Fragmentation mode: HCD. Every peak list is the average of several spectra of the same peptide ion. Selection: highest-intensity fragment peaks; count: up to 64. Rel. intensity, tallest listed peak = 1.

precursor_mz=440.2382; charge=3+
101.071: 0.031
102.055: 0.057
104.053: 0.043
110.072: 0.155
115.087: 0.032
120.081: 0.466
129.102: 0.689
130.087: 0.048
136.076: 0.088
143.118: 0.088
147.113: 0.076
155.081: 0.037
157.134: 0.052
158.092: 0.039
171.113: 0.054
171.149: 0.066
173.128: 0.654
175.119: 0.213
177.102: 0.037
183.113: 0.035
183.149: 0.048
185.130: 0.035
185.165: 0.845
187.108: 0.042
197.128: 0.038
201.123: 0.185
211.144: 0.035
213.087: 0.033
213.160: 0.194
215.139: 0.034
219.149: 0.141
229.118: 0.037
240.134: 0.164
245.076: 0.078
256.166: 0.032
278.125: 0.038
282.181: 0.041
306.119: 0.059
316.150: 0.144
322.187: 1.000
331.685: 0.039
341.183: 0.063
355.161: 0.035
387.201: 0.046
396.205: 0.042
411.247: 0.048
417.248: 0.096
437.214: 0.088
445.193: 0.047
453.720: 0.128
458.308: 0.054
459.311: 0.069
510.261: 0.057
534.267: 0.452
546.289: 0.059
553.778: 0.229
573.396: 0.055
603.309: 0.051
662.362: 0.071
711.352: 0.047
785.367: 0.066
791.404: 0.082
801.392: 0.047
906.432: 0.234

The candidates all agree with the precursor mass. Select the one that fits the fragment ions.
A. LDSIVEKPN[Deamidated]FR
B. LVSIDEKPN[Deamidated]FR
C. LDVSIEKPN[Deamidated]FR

LVSIDEKPN[Deamidated]FR, candidate B. Number of matched b and y ions: 11 for A, 14 for B and 10 for C.

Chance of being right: 99%
Peak annotations: 175.119 y1; 322.187 y2; 437.214 y3; 534.267 y4; 662.362 y5; 331.685 y5^2+; 791.404 y6; 396.205 y6^2+; 906.432 y7; 453.720 y7^2+; 510.261 y8^2+; 553.778 y9^2+; 603.309 y10^2+; 213.160 b2; 158.092 y1-NH3; 387.201 y6-H2O^2+; 282.181 b3-H2O; 185.165 a2; 173.128 internal-SI-CO; 183.113 internal-SI-H2O; 187.108 internal-VS; 201.123 internal-SI; 213.087 internal-PN[Deamidated]; 229.118 internal-ID; 245.076 internal-DE; 316.150 internal-SID; 341.183 internal-KPN[Deamidated]; 445.193 internal-SIDE; 102.055 imm. E; 120.081 imm. F